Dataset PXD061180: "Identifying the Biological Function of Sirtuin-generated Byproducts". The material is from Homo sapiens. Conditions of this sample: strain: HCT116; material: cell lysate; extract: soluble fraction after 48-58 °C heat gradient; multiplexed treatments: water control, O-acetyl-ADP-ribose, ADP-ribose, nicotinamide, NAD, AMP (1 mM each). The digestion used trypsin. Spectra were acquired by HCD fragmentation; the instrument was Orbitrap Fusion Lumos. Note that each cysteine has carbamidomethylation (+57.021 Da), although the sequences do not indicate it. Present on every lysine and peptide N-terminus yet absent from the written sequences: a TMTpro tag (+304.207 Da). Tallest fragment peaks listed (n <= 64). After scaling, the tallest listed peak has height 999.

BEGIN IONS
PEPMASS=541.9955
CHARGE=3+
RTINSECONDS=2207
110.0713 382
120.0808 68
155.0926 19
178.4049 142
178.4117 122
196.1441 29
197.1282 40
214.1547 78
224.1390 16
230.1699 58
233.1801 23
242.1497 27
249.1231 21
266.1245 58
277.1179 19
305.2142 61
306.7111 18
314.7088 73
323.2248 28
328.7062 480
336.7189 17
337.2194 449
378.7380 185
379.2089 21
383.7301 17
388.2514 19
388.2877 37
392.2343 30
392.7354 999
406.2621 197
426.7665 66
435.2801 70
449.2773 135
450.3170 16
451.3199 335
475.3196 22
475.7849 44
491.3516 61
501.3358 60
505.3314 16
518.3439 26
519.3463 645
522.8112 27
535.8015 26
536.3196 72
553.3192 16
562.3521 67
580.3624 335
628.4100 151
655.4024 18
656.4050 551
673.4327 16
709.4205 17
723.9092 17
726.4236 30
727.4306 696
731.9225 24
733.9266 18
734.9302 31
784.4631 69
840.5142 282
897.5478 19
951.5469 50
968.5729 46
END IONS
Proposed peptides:
- TLHQIFEK [99%]
Chemical formula: C63[13C]14H124N14[15N]4O19
Calculated mass: 1622.9641 Da
Explained intensity: 78%
Bonds covered: 7 of 7
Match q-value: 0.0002
Precursor neutral mass: 1622.965 Da
Labelled peaks: 451.3199 = y1; 580.3624 = y2; 727.4306 = y3; 840.5142 = y4; 968.5729 = y5; 553.3192 = y6 2+; 406.2621 = b1; 519.3463 = b2; 656.4050 = b3; 328.7062 = b3 2+; 784.4631 = b4; 392.7354 = b4 2+; 897.5478 = b5; 449.2773 = b5 2+; 522.8112 = b6 2+; 562.3521 = y2-H2O; 709.4205 = y3-H2O; 951.5469 = y5-NH3; 475.7849 = y5-H2O 2+; 501.3358 = b2-H2O; 383.7301 = b4-H2O 2+; 491.3516 = a2; 628.4100 = a3; 536.3196 = prec-NH3 3+; 214.1547 = internal-QI-CO; 242.1497 = internal-QI; 249.1231 = internal-FE-CO; 266.1245 = internal-HQ; 277.1179 = internal-FE; 379.2089 = internal-LHQ; 110.0713 = immonium H; 120.0808 = immonium F; 305.2142 = tag ion